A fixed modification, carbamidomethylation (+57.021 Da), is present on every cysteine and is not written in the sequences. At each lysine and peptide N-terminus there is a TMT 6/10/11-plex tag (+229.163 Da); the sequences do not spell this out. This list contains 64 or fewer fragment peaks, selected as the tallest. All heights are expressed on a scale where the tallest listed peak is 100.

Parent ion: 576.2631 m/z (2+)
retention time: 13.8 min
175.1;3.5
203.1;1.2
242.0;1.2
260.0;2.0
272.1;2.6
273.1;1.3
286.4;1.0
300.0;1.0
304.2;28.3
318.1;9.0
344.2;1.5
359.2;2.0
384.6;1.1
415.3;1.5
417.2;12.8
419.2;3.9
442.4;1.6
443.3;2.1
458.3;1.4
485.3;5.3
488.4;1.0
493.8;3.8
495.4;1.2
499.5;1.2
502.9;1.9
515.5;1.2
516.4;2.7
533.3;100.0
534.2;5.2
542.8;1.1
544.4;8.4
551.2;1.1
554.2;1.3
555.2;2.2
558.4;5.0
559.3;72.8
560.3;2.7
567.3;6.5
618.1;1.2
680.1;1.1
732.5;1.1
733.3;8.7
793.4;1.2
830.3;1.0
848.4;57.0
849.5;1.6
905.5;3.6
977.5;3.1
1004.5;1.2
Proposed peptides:
- EVCDDER [0.99]
Modifications: only the fixed ones; Elemental formula: C42[13C]4H75N12[15N]O19S; Mass error: -1.0 ppm; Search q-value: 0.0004; Source protein: Serine/threonine-protein phosphatase 4 regulatory subunit 1 (PPP4R1, Q8TF05); Position in protein: 76-82; Species: Homo sapiens; Residues whose order the peaks leave open: E1-D4
Assigned peaks: 175.1 = y1, 304.2 = y2, 419.2 = y3, 567.3 = p-18(2+), 733.3 = b4, 848.4 = b5, 849.5 = b5 isotope, 977.5 = b6

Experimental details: The sample derives from Homo sapiens. Conditions of this sample: fraction: 2. Proteins were digested with trypsin. The fragmentation method was CID, and the measurements were made on Orbitrap Fusion Lumos. Fragment tolerance: 0.5 m/z.